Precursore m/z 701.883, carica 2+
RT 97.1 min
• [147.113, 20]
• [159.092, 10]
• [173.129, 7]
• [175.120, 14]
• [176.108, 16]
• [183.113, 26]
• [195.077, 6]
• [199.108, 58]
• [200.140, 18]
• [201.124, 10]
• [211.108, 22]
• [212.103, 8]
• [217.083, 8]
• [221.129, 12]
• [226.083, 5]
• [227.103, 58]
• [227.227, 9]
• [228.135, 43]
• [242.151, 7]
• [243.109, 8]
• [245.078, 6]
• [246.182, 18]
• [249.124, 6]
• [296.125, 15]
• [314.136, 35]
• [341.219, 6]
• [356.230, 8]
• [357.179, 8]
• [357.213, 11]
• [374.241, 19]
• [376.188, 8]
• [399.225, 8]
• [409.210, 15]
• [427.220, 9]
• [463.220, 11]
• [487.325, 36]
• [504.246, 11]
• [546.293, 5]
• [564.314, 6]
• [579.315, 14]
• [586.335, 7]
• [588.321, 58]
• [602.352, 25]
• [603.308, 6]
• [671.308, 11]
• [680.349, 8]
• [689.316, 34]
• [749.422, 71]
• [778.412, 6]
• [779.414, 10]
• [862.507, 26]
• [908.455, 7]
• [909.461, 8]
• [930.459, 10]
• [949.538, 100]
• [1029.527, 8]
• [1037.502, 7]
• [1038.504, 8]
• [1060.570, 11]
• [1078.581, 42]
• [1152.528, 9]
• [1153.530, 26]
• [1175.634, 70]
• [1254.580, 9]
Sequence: INPESIFDIQVK 99%
Modifications: none
Calculated monoisotopic mass: 1401.7504 Da
Intensity explained: 79%
Bond coverage: 10 of 11
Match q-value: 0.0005
Species: Danio rerio
Precursor neutral mass: 1401.751 Da
Annotation: 147.113 (y1), 173.129 (internal-SI-CO), 183.113 (internal-SI-H2O), 199.108 (internal-PE-CO), 200.140 (a2), 201.124 (internal-SI), 211.108 (b2-NH3), 212.103 (internal-NP), 217.083 (internal-ES), 227.103 (internal-PE), 228.135 (b2), 242.151 (internal-IQ), 246.182 (y2), 296.125 (internal-PES-H2O), 314.136 (internal-PES), 341.219 (internal-IQV), 356.230 (y3-H2O), 357.179 (internal-DIQ), 357.213 (y3-NH3), 374.241 (y3), 376.188 (internal-IFD), 427.220 (internal-PESI), 463.220 (internal-SIFD), 487.325 (y4), 504.246 (internal-FDIQ), 579.315 (y10-H2O++), 588.321 (y10++), 602.352 (y5), 689.316 (internal-PESIFD), 749.422 (y6), 862.507 (y7), 949.538 (y8), 1029.527 (b9), 1060.570 (y9-H2O), 1078.581 (y9), 1175.634 (y10)

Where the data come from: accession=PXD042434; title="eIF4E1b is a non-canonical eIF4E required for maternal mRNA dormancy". organism=Danio rerio. Enzyme used for proteolysis: trypsin. The method of fragmentation was HCD.